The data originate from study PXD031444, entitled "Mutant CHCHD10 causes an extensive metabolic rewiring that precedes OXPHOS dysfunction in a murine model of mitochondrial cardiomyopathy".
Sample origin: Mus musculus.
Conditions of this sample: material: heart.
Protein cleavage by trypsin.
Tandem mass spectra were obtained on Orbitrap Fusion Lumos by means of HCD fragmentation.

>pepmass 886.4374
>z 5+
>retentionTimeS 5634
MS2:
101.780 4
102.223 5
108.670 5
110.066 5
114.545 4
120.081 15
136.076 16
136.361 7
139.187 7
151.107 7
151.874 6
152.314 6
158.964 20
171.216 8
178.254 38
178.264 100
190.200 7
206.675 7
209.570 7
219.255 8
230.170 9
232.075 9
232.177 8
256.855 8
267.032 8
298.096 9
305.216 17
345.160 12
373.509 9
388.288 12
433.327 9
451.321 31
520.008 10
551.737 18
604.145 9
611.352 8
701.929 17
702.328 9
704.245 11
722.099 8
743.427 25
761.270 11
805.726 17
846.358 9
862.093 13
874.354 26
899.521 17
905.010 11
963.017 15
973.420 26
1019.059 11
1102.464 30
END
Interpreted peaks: 451.321 y1 +K(tmtpro); 743.427 y3 +YE; 899.521 y5 +GV; 701.929 y7++ +AK(tmtpro); 905.010 y10++ +YNE; 1019.059 y12++ +LD; 862.093 y17+++; 298.096 b2 +C(cam)H; 704.245 b5 +QYD; 761.270 b6 +G; 874.354 b7 +L; 973.420 b8 +V; 1102.464 b9 +E; 551.737 b9++; 846.358 a7; 345.160 int(IC(cam)A); 136.076 imm(Y); 305.216 whole tag
Plausible peptides:
  C(cam)HQYDGLVELATIC(cam)ALC(cam)NDSALDYNEAK(tmtpro)GVYEK(tmtpro) [probable]
PTMs: carbamidomethylation on C1, carbamidomethylation on C14, carbamidomethylation on C17, a TMTpro tag on K28 and a TMTpro tag on K33 | Taxon: Mus musculus | Precursor neutral mass: 4427.151 Da | Stretches of unproven order: C1-H2, Q3-D5, L10-L16, C17-A21, L22-D23, Y24-E26, A27-K28, G29-V30, Y31-E32